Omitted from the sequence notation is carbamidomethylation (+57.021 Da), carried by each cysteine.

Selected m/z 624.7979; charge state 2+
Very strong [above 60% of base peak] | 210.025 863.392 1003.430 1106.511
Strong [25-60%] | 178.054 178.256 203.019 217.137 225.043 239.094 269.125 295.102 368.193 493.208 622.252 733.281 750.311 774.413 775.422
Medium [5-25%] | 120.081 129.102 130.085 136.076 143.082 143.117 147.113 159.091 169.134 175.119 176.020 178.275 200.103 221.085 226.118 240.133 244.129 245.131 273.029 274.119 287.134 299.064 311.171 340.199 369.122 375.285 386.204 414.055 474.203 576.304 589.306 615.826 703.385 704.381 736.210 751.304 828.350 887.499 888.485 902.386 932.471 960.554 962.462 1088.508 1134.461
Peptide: (carb)-VGSVLQEGCEK
Estimated confidence: 85%
Other possibilities: something unlisted (15%)
PTMs: carbamylation on the N-terminus; Monoisotopic mass: 1247.5816 Da; Bond coverage: 8 of 10; Source protein: Succinate dehydrogenase [ubiquinone] flavoprotein subunit, mitochondrial (Sdha, Q8K2B3); Location: 528-538
Fragment matches: 863.392 y_7, 1106.511 y_10, 269.125 b_3-H2O, 622.252 y_5, 368.193 b_4-H2O, 750.311 y_6, 493.208 y_4, 733.281 y_6-NH3, 226.118 internal GSV-H2O, 962.462 y_8, 143.082 b_1, 287.134 b_3, 386.204 b_4, 147.113 y_1, 200.103 b_2, 129.102 y_1-H2O, 1088.508 y_10-H2O, 130.085 y_1-NH3, 244.129 internal GSV

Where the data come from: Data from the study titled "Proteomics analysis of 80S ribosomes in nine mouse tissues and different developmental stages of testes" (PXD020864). The biological source of the sample is Mus musculus. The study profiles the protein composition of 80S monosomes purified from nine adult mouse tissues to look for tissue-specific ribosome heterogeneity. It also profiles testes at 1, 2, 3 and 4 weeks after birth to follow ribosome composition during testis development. Sample conditions: material: liver; time: adult; extract: 80S ribosome (monosome) proteins. Peptides were generated by digestion with trypsin. Acquisition: HCD on Orbitrap Fusion Lumos.